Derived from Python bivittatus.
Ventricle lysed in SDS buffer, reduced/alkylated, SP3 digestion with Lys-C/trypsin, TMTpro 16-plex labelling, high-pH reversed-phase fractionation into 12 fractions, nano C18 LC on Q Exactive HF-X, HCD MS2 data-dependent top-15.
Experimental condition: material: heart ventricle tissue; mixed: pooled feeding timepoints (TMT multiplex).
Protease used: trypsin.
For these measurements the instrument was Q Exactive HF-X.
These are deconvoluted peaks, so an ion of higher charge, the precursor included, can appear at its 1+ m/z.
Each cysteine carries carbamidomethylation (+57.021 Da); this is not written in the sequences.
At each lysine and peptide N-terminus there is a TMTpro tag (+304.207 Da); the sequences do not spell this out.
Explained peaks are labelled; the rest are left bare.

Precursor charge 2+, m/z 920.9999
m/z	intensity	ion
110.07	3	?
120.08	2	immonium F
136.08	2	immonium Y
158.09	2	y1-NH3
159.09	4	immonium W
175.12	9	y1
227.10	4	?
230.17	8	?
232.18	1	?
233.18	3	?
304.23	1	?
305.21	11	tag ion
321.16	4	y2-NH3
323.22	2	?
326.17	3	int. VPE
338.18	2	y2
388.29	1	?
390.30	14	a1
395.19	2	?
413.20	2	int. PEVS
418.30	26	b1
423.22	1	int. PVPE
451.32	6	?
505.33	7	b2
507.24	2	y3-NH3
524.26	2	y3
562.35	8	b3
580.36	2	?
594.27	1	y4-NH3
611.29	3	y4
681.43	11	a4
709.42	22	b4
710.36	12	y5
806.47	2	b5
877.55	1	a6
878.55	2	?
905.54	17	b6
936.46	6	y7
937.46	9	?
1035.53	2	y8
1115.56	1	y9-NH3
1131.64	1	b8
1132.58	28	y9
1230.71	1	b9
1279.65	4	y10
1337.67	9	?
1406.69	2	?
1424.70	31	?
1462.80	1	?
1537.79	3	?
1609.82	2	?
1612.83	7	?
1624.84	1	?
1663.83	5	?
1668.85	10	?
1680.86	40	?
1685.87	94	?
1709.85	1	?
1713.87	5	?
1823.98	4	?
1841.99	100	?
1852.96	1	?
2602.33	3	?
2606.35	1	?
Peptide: ISGFPVPEVSWYR (very strong)
Modifications: only the fixed ones
Formula: C82[13C]7H130N18[15N]2O22
Monoisotopic mass: 1839.9844 Da
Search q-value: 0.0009
Protein: Titin (TTN, A0A9F5I8Y1)
Position in protein: 29-41
Organism: Python bivittatus
Neutral mass: 1839.985 Da
Peptide ends: one end was not made by the enzyme
Order not fixed by the main ion series: P7-E8